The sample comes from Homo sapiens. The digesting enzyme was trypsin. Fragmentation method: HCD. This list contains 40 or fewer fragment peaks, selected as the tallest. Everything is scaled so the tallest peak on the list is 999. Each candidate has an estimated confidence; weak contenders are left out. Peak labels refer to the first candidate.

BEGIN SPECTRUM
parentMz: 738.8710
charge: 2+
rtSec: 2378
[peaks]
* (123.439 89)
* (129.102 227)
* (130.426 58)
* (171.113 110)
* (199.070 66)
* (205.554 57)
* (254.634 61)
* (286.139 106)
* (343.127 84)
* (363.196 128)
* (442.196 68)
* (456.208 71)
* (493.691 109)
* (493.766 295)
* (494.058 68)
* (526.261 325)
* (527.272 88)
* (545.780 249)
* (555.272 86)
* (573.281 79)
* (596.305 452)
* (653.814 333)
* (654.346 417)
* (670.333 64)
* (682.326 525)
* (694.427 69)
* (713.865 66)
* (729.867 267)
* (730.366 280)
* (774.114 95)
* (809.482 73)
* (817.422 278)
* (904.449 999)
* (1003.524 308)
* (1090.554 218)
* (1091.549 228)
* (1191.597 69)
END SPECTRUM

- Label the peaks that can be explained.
  363.196 y3+ | 526.261 y4+ | 654.346 y5+ | 817.422 y6+ | 904.449 y7+ | 1003.524 y8+ | 1090.554 y9+ | 545.780 y9++ | 1191.597 y10+ | 596.305 y10++ | 653.814 y11++ | 682.326 y12++ | 171.113 b2+ | 286.139 b3+ | 573.281 b6+ | 456.208 b5-H2O+ | 555.272 b6-H2O+ | 729.867 precursor-H2O++ | 730.366 precursor-NH3++ | 1091.549 y9+ iso1

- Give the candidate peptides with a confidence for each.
  IGDTSVSYKYTSR
Confidence in the match: 99%

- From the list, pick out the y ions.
  y3, y4, y5, y6, y7, y8, y9, y10, y11 and y12.